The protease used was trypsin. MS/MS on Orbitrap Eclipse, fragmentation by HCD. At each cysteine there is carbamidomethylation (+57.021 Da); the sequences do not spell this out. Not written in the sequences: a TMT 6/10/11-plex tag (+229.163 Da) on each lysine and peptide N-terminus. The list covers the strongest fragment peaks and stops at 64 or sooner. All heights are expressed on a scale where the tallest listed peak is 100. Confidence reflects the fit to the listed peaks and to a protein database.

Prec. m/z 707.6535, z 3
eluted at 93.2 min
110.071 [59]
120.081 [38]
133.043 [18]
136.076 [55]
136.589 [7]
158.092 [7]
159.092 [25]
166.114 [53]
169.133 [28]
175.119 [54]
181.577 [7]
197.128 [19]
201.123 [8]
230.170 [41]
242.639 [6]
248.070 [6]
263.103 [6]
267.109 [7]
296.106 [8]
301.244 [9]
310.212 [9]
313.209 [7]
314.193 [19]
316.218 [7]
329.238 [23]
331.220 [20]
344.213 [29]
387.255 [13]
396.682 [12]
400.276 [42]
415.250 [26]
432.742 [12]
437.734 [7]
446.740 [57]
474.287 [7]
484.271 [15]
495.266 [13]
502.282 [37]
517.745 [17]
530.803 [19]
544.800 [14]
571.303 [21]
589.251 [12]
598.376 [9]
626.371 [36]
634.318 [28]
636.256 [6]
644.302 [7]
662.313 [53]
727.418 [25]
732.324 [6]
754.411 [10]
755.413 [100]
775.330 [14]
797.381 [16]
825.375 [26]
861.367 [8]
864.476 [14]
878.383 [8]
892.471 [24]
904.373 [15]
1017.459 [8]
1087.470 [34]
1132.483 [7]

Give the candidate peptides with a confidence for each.
NASCYFDIEWCDRR
ID confidence: 99%

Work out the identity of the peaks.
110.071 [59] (?)
120.081 [38] (imm(F))
133.043 [18] (imm(C(cam)))
136.076 [55] (imm(Y))
136.589 [7] (?)
158.092 [7] (y1-NH3+)
159.092 [25] (imm(W))
166.114 [53] (y2++)
169.133 [28] (?)
175.119 [54] (y1+)
181.577 [7] (?)
197.128 [19] (?)
201.123 [8] (?)
230.170 [41] (intact tag)
242.639 [6] (?)
248.070 [6] (internal SC)
263.103 [6] (internal FD)
267.109 [7] (?)
296.106 [8] (?)
301.244 [9] (?)
310.212 [9] (?)
313.209 [7] (y2-H2O+)
314.193 [19] (y2-NH3+)
316.218 [7] (a1+)
329.238 [23] (?)
331.220 [20] (y2+)
344.213 [29] (b1+)
387.255 [13] (a2+)
396.682 [12] (y5++)
400.276 [42] (?)
415.250 [26] (b2+)
432.742 [12] (?)
437.734 [7] (?)
446.740 [57] (?)
474.287 [7] (a3+)
484.271 [15] (b3-H2O+)
495.266 [13] (?)
502.282 [37] (b3+)
517.745 [17] (y7++)
530.803 [19] (?)
544.800 [14] (?)
571.303 [21] (?)
589.251 [12] (y4-NH3+)
598.376 [9] (?)
626.371 [36] (?)
634.318 [28] (a4+)
636.256 [6] (?)
644.302 [7] (b4-H2O+)
662.313 [53] (b4+)
727.418 [25] (?)
732.324 [6] (?)
754.411 [10] (?)
755.413 [100] (?)
775.330 [14] (y5-NH3+)
797.381 [16] (a5+)
825.375 [26] (b5+)
861.367 [8] (?)
864.476 [14] (?)
878.383 [8] (?)
892.471 [24] (?)
904.373 [15] (y6-NH3+)
1017.459 [8] (y7-NH3+)
1087.470 [34] (b7+)
1132.483 [7] (y8-NH3+)

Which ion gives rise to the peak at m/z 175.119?
The signal at m/z 175.119 is annotated y1+: the last residue (R), charge 1+.

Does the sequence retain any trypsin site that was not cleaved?
Yes, 1; the enzyme did not cut after R13.

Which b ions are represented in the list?
b1, b2, b3, b4, b5 and b7.